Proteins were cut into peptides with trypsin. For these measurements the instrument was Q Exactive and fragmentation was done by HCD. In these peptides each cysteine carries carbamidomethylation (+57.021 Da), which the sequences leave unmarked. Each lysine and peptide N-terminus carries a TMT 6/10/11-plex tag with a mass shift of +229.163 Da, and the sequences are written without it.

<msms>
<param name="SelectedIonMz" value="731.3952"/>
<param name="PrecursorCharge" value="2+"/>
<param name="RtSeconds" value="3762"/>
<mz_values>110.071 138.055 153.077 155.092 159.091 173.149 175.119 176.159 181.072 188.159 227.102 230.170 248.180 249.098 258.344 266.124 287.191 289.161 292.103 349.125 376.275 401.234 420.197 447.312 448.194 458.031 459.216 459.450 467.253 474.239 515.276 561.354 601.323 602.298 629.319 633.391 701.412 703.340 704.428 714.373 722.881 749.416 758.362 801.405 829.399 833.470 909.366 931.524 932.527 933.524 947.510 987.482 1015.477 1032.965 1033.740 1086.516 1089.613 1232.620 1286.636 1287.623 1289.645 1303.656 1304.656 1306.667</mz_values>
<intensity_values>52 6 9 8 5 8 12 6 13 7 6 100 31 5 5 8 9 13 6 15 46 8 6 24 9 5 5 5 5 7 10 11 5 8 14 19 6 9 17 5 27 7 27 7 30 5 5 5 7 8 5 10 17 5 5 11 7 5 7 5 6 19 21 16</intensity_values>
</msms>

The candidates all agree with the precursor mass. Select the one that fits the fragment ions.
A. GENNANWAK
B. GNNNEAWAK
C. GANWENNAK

Answer: B
Matching b and y ions: 8 for A, 14 for B and 6 for C.

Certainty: 99%
Peak annotations: 376.275 is y1, 447.312 is y2, 633.391 is y3, 704.428 is y4, 833.470 is y5, 947.510 is y6, 287.191 is b1, 401.234 is b2, 515.276 is b3, 629.319 is b4, 758.362 is b5, 829.399 is b6, 1015.477 is b7, 1086.516 is b8, 601.323 is a4, 801.405 is a6, 987.482 is a7, 722.881 is prec-NH3++, 159.091 is imm W, 230.170 is intact tag